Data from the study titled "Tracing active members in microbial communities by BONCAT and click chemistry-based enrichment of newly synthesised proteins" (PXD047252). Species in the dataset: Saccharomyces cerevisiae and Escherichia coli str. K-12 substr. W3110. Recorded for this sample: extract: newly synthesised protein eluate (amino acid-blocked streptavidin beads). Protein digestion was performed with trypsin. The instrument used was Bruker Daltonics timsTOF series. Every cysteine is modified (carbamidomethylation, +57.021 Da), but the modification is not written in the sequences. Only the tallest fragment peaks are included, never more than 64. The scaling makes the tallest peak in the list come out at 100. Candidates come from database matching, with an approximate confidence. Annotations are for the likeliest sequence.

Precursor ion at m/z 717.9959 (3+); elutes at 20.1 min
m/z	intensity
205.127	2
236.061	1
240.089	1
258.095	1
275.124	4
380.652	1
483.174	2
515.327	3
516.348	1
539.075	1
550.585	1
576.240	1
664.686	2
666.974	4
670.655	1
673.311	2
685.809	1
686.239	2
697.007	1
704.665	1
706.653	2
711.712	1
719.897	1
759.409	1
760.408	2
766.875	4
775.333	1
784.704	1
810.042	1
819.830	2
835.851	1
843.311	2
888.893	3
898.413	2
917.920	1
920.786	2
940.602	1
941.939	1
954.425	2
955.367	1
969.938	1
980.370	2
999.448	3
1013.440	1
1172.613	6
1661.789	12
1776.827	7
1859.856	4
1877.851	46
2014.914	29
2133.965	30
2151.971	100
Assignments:
* 515.327 = y5
* 759.409 = y7 +ED
* 1172.613 = y10 +AWR
* 766.875 = y14²⁺
* 1661.789 = y15 +E
* 1776.827 = y16 +D
* 888.893 = y16²⁺
* 1877.851 = y17 +T
* 2014.914 = y18 +H
* 275.124 = b2 +HH
* 980.370 = b9
* 1859.856 = y17-H2O
* 999.448 = y18-NH3²⁺
* 380.652 = b7-H2O²⁺
* 2151.971 = precursor
Best match: HHTDETGSDAWREDGLVAR [90%]
Modified residues: none
Monoisotopic mass: 2150.9730 Da
Precursor error: -3.3 ppm
Bond coverage: 8 of 18
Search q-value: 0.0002
Source protein: Delta-aminolevulinic acid dehydratase (hemB, P0ACB2)
Organism: Escherichia coli
Specificity: one end was not made by the enzyme
Order not shown by the fragments: T6-D9, A10-R12, E13-D14, G15-R19